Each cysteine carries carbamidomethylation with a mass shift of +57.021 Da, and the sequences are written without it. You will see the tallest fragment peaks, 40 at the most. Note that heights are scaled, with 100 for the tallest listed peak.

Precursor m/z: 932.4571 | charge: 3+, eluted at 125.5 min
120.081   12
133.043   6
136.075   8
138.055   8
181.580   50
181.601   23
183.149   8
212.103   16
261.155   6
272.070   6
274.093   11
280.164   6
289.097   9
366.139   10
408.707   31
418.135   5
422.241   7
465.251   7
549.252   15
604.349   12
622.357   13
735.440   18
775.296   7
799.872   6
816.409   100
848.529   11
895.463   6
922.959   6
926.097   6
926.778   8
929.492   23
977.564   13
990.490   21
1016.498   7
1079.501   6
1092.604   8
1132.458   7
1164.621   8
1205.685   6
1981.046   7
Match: PNPITVILEDIDECQELPGLCQGGK
Confidence: very strong
Formula: C119H195N31O42S2
Theoretical neutral mass: 2794.3517 Da
Share of listed intensity explained: 57%
Bond coverage: 12 of 24
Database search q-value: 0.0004
Observed mass: 2794.349 Da
Labelled peaks: 816.409 is y8 | 408.707 is y8^2 | 929.492 is y9 | 735.440 is b7 | 212.103 is b2 | 549.252 is y5 | 977.564 is b9 | 622.357 is b6 | 604.349 is b6-18 | 848.529 is b8 | 289.097 is CQ internal | 926.778 is p-17^3 | 1092.604 is b10 | 465.251 is y9^2 | 422.241 is b4 | 1205.685 is b11 | 133.043 is Imm-C(cam) | 261.155 is y3

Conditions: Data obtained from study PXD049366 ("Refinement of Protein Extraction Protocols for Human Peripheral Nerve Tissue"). organism=Homo sapiens. Sample conditions: material: sural nerve tissue, fresh frozen; extract: 8 M urea, Bioruptor sonication. Proteolysis: trypsin. The mass spectrometer used was Orbitrap Eclipse, with HCD as the fragmentation method.